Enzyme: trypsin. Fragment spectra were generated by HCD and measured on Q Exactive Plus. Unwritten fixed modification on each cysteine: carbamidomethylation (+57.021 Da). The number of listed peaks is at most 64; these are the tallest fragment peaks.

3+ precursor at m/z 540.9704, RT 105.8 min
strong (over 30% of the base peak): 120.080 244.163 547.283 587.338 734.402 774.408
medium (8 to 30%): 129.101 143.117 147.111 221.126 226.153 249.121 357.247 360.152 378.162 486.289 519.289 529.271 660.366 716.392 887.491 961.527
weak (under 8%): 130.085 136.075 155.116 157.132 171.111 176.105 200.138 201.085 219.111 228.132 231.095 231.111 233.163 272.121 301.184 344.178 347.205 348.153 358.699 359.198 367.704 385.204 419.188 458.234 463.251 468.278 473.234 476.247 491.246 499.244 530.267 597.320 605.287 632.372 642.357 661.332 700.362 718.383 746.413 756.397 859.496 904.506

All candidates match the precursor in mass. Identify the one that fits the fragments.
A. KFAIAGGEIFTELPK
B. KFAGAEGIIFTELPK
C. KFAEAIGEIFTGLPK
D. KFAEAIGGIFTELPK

(D)
Count of matched b and y ions: 10 for A, 11 for B, 10 for C and 16 for D.

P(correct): 99%
Marked peaks: {"y(1)+": 147.11, "y(2)+": 244.16, "y(3)+": 357.25, "y(4)+": 486.29, "y(5)+": 587.34, "y(6)+": 734.40, "y(6)++": 367.70, "y(8)+": 904.51, "y(9)+": 961.53, "b(3)+": 347.21, "b(4)+": 476.25, "b(5)+": 547.28, "b(6)+": 660.37, "b(7)++": 359.20, "b(8)+": 774.41, "b(9)+": 887.49, "y(1)-H2O+": 129.10, "y(1)-NH3+": 130.09, "y(2)-H2O+": 226.15, "y(4)-H2O+": 468.28, "y(6)-H2O+": 716.39, "y(6)-H2O++": 358.70, "b(4)-H2O+": 458.23, "b(5)-H2O+": 529.27, "b(6)-H2O+": 642.36, "b(7)-NH3+": 700.36, "b(8)-H2O+": 756.40, "a(5)+": 519.29, "a(6)+": 632.37, "a(8)+": 746.41, "a(9)+": 859.50, "internal-IG-CO": 143.12, "internal-IG": 171.11, "internal-AE": 201.09, "internal-FA": 219.11, "internal-FT-CO": 221.13, "internal-IGG": 228.13, "internal-TE": 231.10, "internal-FT-H2O": 231.11, "internal-FT": 249.12, "internal-AEA": 272.12, "internal-TEL": 344.18, "internal-FAE": 348.15, "internal-FTE-H2O": 360.15, "internal-FTE": 378.16, "internal-AEAI": 385.20, "internal-FAEA": 419.19, "internal-IFTE": 491.25, "immonium F": 120.08}